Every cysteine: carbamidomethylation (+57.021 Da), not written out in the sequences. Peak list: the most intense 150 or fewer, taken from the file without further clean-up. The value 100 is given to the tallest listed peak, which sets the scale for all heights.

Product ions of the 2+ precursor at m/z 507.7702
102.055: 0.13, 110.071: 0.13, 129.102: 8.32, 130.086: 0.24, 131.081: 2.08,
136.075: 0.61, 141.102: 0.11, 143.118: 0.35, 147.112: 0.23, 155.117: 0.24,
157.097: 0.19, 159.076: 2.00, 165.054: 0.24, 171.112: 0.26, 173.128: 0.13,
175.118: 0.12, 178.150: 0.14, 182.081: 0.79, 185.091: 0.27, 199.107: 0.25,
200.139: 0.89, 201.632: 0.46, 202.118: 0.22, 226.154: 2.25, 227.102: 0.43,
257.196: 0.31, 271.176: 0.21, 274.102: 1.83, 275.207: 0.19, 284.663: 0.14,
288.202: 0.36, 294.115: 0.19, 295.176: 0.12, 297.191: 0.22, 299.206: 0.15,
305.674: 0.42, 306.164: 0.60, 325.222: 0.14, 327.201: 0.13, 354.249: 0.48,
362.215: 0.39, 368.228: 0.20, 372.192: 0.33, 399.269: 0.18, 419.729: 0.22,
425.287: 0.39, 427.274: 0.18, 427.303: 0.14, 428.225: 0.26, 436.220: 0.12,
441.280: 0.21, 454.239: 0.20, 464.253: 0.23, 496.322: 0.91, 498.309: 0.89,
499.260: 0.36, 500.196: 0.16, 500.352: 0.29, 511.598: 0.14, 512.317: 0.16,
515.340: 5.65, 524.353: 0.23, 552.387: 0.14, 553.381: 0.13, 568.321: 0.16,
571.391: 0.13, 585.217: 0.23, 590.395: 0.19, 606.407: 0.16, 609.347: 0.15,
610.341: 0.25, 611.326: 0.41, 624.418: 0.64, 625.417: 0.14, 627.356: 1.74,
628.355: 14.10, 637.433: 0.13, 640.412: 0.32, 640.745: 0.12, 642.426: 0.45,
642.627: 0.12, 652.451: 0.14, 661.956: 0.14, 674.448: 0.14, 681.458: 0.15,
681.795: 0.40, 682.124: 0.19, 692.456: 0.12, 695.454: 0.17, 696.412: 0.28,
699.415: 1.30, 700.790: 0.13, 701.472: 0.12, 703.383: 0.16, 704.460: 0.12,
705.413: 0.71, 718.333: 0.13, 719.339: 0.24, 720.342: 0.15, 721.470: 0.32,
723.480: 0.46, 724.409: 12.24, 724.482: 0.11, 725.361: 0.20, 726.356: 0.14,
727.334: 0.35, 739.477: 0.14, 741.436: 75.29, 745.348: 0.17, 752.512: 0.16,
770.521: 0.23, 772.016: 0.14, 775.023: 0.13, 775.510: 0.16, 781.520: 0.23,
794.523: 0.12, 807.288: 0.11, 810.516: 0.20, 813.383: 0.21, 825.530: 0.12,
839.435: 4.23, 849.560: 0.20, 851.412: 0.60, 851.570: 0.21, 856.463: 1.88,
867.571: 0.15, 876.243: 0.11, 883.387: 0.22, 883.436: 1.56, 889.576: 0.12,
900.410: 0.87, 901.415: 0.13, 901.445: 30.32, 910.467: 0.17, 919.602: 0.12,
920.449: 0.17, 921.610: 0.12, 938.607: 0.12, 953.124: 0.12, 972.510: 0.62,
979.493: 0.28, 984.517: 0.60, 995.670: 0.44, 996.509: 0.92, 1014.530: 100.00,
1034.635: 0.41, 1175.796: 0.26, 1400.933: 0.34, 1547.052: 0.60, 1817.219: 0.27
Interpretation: SADPEARRL
Estimated confidence: 0.99
Not ruled out: n/a
Precursor mass error: +0.4 ppm | Share of listed intensity explained: 71% | Cleavages seen: 6 of 8 | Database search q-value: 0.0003
Peak labels: y(2) (288.202); y(4) (515.340); y(6) (741.436); y(7) (856.463); y(8)^2 (464.253); b(2) (159.076); b(3) (274.102); b(5) (500.196); b(7) (727.334); b(8) (883.436); y(2)-17 (271.176); y(3)-17 (427.274); y(4)-17 (498.309); y(5)-17 (627.356); y(6)-17 (724.409); y(6)-18^2 (362.215); y(7)-17 (839.435); y(7)-18^2 (419.729); y(8)-17 (910.467); a(2) (131.081); parent-17^2 (499.260); parent (1014.530); internal PE-28 (199.107); internal PE (227.102); internal PEAR (454.239); internal PEARR (610.341); E immonium (102.055)

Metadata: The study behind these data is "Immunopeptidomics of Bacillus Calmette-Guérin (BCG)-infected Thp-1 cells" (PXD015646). The study looks for mycobacterial peptides presented by HLA molecules on THP-1 macrophages infected with BCG, to find new tuberculosis vaccine antigens. HLA class I (W6/32) peptides were eluted from infected cells under several conditions (live or heat-killed BCG, with or without IFN-gamma plus anti-IL10, harvested at 1 or 7 days). Each sample was split into two HPLC fraction pools. Conditions of this sample: organism: Homo sapiens infected with Mycobacterium bovis BCG; strain: THP-1; material: macrophage-like cells (PMA-differentiated); treatment: infection with BCG-GFP; extract: HLA class I-bound peptides (W6/32 immunoprecipitation); fraction: pooled odd HPLC fractions. Digestion enzyme: none used. Tandem mass spectra were obtained on Orbitrap Fusion Lumos.